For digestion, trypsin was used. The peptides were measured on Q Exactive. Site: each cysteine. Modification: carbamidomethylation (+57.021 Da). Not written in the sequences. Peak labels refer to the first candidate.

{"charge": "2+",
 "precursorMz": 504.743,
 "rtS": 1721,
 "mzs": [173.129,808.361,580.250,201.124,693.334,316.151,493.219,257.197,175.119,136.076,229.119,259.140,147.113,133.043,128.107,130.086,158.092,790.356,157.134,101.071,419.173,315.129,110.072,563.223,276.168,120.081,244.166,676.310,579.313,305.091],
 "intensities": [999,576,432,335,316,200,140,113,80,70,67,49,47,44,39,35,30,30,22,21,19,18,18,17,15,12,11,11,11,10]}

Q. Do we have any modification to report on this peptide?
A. No, none.

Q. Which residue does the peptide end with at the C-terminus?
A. Arginine, R.

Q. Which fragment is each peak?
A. immonium C(cam) (133.04), y1-NH3 (158.09), a2 (173.13), y1 (175.12), b2 (201.12), internal LD (229.12), y2-NH3 (259.14), y2 (276.17), internal SGC (305.09), b3 (316.15), y3-NH3 (419.17), y4 (493.22), y5-NH3 (563.22), y5 (580.25), y6-NH3 (676.31), y6 (693.33), y7-H2O (790.36), y7 (808.36)

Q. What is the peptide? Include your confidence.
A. SLDLSGCTR
Conf.: near certain

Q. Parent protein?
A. Surface antigen BspA (TPE_1291, S6A3Q6, Treponema pedis), residues 237 to 245.

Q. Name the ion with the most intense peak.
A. The m/z 173.129 peak is a2, meaning the first 2 residues (SL), charge 1+, minus CO.

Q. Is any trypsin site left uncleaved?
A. Zero missed sites.